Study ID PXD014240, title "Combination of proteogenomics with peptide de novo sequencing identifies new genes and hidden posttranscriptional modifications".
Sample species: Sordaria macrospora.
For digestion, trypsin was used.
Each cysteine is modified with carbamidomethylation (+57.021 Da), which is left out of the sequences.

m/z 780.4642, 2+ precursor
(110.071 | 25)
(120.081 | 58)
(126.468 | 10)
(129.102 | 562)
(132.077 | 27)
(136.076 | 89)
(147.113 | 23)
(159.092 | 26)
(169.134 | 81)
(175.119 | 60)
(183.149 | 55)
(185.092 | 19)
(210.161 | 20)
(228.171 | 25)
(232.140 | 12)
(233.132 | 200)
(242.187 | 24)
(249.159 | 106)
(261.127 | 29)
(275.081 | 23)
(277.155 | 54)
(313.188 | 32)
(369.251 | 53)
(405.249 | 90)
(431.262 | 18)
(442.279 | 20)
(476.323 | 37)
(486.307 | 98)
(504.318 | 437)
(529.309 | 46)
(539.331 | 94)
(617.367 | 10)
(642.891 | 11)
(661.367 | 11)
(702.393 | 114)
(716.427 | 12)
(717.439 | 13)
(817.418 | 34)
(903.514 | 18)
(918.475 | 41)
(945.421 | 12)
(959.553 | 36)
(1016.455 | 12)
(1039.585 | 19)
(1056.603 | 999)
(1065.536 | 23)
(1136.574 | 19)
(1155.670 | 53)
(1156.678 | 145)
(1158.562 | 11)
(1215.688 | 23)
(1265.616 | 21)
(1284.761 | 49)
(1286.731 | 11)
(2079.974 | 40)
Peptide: YLKVPGSVVSLIER
Assignment confidence: very strong, 99%
Modifications: none | Elemental formula: C72H122N18O20 | Theoretical neutral mass: 1558.9083 Da | Precursor error: +3.6 ppm | Backbone bonds with an ion: 7 of 13 | Source protein: Eukaryotic translation initiation factor 3 subunit C (NIP1, A0A8S8ZJD4) | Neutral mass: 1558.914 Da | Residues the ladder does not order: Y1-L2, G6-V8, S10-E13
Peak annotations: immonium Y (136.076) | y1+ (175.119) | int KV (228.171) | int LK (242.187) | a2+ (249.159) | b2+ (277.155) | b3+ (405.249) | a4+ (476.323) | b4-H2O+ (486.307) | b4+ (504.318) | y5+ (617.367) | y6+ (716.427) | y9+ (959.553) | y10-NH3+ (1039.585) | y10+ (1056.603) | y11+ (1155.670)
Another precursor seems to contribute: M(ox)IPSKPM(ox)CVEAFTDYPPLGR/3 at m/z 781.04, with y2+ (232.140) | b2+ (261.127) | y4+ (442.279) | y5+ (539.331) | y6+ (702.393) | y7+ (817.418) | y8+ (918.475) | y9+ (1065.536) | y10+ (1136.574) | y11+ (1265.616)